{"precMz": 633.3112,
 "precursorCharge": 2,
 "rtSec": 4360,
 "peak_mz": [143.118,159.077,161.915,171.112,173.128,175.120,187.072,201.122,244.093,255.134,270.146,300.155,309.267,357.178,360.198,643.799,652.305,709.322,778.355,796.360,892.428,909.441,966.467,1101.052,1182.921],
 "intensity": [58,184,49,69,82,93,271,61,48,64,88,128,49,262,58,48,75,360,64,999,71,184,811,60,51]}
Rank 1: DALGLSGYENAR, 99%
Modifications: none
Calculated mass: 1264.6048 Da
Mass error: +2.4 ppm
Explained intensity: 90%
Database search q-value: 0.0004
Organism: Hypsibius exemplaris
Assignments: 143.118: internal-LG-CO, 159.077: a2, 171.112: internal-LG, 173.128: internal-LS-CO, 175.120: y1, 187.072: b2, 201.122: internal-LS, 244.093: internal-EN, 300.155: b3, 357.178: b4, 360.198: y3, 652.305: y5, 709.322: y6, 778.355: y7-H2O, 796.360: y7, 892.428: y8-NH3, 909.441: y8, 966.467: y9

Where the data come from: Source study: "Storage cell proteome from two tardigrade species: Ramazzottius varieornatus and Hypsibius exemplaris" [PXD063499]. The study covers Ramazzottius varieornatus and Hypsibius exemplaris. The digestion used trypsin. Tandem mass spectra were obtained on Orbitrap Exploris 480 by means of HCD fragmentation.